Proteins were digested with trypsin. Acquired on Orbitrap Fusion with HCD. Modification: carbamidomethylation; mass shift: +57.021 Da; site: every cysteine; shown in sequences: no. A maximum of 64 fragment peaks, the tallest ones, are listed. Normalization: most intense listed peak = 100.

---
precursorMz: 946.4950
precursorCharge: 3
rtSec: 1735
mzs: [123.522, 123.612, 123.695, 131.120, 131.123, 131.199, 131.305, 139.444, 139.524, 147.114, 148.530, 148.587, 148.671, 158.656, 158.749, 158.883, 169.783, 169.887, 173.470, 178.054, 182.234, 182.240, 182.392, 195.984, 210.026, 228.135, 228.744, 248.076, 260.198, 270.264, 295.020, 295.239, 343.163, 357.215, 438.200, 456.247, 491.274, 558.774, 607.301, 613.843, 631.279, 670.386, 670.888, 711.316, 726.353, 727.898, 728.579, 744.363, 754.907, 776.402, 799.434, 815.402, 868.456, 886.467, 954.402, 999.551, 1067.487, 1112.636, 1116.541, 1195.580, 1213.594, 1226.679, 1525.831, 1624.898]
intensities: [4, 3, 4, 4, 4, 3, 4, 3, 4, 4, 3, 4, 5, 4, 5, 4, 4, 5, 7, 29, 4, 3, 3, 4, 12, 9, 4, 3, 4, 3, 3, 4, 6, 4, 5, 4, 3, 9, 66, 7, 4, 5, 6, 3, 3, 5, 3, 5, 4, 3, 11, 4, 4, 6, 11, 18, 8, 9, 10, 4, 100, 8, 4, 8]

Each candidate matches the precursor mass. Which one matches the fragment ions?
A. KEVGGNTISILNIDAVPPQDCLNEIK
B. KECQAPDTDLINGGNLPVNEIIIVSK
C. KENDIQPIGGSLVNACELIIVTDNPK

Answer: A
Matching b and y ions: 18 for A, 1 for B and 1 for C.

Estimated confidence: almost certain, 99%
Fragment ions: {"147.114": "y1", "228.135": "int(LN)", "260.198": "y2", "343.163": "int(NID)", "357.215": "b3", "438.200": "int(PPQD)", "456.247": "int(LNID)", "491.274": "b10-H2O²⁺", "558.774": "y9²⁺", "607.301": "y10²⁺", "613.843": "b12²⁺", "670.386": "b13²⁺", "670.888": "b13²⁺ isotope", "711.316": "int(PPQDCL)", "727.898": "b14²⁺", "754.907": "b15-NH3²⁺", "776.402": "y6", "799.434": "b8", "868.456": "b9-H2O", "886.467": "b9", "999.551": "b10", "1112.636": "b11", "1116.541": "y9", "1195.580": "y10-H2O", "1213.594": "y10", "1226.679": "b12", "1525.831": "b15", "1624.898": "b16"}